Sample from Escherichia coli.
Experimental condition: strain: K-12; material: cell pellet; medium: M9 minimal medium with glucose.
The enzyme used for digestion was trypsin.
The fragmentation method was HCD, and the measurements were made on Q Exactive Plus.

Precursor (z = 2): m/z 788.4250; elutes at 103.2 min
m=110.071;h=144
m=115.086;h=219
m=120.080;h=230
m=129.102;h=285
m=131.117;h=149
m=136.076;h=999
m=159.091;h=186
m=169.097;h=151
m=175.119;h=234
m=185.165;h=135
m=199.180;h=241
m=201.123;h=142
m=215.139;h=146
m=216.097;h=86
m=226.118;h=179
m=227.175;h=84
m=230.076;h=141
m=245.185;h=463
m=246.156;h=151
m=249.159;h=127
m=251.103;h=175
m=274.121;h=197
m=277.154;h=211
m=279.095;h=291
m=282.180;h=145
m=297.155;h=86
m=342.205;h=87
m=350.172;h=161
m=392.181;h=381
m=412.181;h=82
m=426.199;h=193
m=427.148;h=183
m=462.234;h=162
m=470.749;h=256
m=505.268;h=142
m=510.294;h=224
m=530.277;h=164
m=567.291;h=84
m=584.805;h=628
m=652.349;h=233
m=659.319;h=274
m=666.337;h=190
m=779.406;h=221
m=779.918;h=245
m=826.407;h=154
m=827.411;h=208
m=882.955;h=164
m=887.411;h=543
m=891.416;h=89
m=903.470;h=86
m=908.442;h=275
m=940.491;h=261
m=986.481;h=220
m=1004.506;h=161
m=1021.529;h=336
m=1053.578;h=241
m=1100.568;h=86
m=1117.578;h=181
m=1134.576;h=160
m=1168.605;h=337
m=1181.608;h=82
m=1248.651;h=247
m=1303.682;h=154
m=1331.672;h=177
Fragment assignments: immonium Y at 136.076; b(10)++ at 584.805; y(2) at 245.185; internal IDY at 392.181; b(10) at 1168.605; b(5) at 659.319; b(8) at 940.491; b(8)++ at 470.749; prec-NH3++ at 779.918; b(9) at 1053.578; internal PALID at 510.294; b(7) at 827.411; b(2) at 274.121; internal QEPA at 426.199; b(11)++ at 666.337; b(11) at 1331.672; b(4) at 530.277; b(8)-NH3++ at 462.234; internal PAL at 282.180; y(4)-H2O at 505.268; internal LID at 342.205; y(2)-H2O at 227.175
Rank 1: LC(+57.02)KQEPALIDYLI, 99%
Modified residues: carbamidomethylation on C2
Calculated monoisotopic mass: 1574.8378 Da
Error: -1.5 ppm
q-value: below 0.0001
Source protein: GTPase HflX (hflX, P25519)
Location: 414-426
Protein's organism: Escherichia coli
Residues whose order the peaks leave open: L1-C2, K3-Q4, P6-A7